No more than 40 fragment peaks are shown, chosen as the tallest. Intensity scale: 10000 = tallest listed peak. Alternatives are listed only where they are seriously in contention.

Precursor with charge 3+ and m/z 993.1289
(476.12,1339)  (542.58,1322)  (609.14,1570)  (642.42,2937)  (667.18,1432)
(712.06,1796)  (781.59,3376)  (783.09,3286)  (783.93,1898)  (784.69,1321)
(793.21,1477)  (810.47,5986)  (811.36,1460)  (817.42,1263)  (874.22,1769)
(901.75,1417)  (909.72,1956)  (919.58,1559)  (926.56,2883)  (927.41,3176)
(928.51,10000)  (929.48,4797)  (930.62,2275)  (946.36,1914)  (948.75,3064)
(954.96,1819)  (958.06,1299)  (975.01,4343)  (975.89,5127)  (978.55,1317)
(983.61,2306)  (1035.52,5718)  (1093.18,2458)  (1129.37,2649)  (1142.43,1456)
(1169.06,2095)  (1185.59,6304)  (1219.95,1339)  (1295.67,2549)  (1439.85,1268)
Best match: NGADHLLADAYSGHDGSPEMQPAPQNKR as its M+1 isotope (possible); or N[Deamidated]GADHLLADAYSGHDGSPEMQPAPQNKR (unlikely)
Fragment ions, assuming the first: y5 642.42; y18^3 667.18; b14^2 712.06; y7 810.47; y7 M+1 811.36; b10 978.55; y19^2 1035.52; y20^2 1093.18; y11 1295.67; y13 1439.85

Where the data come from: Sample: Homo sapiens. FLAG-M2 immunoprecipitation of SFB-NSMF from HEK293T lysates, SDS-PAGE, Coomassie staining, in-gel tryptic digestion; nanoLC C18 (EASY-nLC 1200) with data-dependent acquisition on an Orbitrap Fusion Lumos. Sample conditions: strain: HEK293T; material: cell lysate; extract: FLAG-M2 immunoprecipitation, in-gel digest. Enzyme used for proteolysis: trypsin. Precursors were fragmented using CID; instrument: Orbitrap Fusion Lumos. Expect fragment mass errors of up to 0.5 m/z.